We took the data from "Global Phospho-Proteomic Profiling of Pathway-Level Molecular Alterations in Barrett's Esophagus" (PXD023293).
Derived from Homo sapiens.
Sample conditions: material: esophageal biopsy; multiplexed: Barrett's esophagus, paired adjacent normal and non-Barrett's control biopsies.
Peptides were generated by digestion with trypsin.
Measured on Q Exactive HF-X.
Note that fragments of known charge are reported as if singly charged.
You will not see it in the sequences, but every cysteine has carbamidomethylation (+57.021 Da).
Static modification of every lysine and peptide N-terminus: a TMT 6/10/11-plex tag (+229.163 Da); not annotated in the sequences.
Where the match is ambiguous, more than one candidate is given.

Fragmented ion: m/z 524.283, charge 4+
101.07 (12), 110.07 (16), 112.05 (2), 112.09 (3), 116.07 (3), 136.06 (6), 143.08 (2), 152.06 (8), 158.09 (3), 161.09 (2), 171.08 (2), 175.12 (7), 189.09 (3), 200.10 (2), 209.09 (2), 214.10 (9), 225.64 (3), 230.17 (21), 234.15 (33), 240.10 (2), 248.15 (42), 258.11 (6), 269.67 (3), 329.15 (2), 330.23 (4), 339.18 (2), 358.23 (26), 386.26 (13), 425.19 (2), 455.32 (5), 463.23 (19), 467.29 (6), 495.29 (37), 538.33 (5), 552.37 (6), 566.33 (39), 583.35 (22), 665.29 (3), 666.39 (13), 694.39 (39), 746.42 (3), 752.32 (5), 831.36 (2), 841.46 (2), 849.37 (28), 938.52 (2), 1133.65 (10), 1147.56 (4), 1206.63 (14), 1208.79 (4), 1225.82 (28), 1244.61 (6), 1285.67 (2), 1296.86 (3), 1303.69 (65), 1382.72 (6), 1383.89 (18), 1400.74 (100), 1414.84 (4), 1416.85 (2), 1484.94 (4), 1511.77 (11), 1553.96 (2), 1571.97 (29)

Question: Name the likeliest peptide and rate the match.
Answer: QHAQPPKPSSDSSGGR
How sure: 0.99

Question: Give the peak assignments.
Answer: 1400.74 y12, 1303.69 y11, 248.15 b2++, 566.33 b3, 694.39 b4, 495.29 b2, 849.37 y9, 358.23 b1, 230.17 cleaved tag, 463.23 y5, 110.07 H immonium, 1206.63 y10, 666.39 a4, 101.07 Q immonium, 1511.77 y13-NH3, 175.12 y1, 467.29 a2, 552.37 PPK internal, 1382.72 y12-H2O, 752.32 y8, 455.32 PK internal, 538.33 a3, 330.23 a1, 158.09 y1-NH3, 112.09 R-NH3 immonium, 665.29 y7, 1285.67 y11-H2O, 841.46 PKPSSD internal, 425.19 y9++, 831.36 y9-H2O, 339.18 b4-NH3++, 200.10 AQ internal

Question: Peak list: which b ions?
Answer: b1, b2, b3 and b4.